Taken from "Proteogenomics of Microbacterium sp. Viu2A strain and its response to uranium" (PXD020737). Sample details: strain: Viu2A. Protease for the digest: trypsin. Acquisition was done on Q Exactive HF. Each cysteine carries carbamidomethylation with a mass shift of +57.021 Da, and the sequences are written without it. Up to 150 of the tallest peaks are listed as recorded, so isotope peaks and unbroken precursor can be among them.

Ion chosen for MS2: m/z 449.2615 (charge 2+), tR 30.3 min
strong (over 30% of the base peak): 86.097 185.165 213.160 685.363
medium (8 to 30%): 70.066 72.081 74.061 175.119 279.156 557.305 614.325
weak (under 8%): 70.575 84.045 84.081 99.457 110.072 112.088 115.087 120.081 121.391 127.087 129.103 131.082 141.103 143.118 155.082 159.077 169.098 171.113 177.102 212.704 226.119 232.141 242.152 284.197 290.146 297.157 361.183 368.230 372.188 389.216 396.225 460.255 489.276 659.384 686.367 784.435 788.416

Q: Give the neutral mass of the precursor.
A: Subtract 1.00728 from the m/z and multiply the result by 2: 896.508 Da.

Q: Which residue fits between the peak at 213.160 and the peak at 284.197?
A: It works out to 71.037, which fits alanine (A) (residue mass 71.037).

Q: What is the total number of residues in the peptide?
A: Peptide length = 9 residues.

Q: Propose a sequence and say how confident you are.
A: {"LVAGPAVDR": "high"}

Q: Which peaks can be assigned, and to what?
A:
* 185.165 = a2
* 685.363 = y7
* 86.097 = imm(L/I)
* 213.160 = b2
* 72.081 = imm(V)
* 614.325 = y6
* 175.119 = y1
* 557.305 = y5
* 279.156 = y5^2
* 70.066 = imm(P)
* 460.255 = y4
* 226.119 = AGP internal
* 389.216 = y3
* 127.087 = GP-CO internal
* 284.197 = b3
* 784.435 = y8
* 155.082 = GP internal
* 143.118 = VA-CO internal
* 171.113 = VA internal
* 297.157 = AGPA internal
* 290.146 = y2
* 686.367 = y7 13C
* 372.188 = y3-NH3
* 169.098 = PA internal
* 141.103 = PA-CO internal
* 112.088 = imm(R-NH3)

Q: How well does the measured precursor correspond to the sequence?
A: That is an error of +0.5 ppm, since the calculated m/z is 449.2613.

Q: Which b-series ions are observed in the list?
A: b2 and b3.

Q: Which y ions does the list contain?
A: y1, y2, y3, y4, y5, y6, y7 and y8.

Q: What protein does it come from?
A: L-glutamate gamma-semialdehyde dehydrogenase (MLI01_22490, A0A4Y4BAM9, Microbacterium maritypicum), residues 690 to 698 (not unique: other genes encoding it, 3).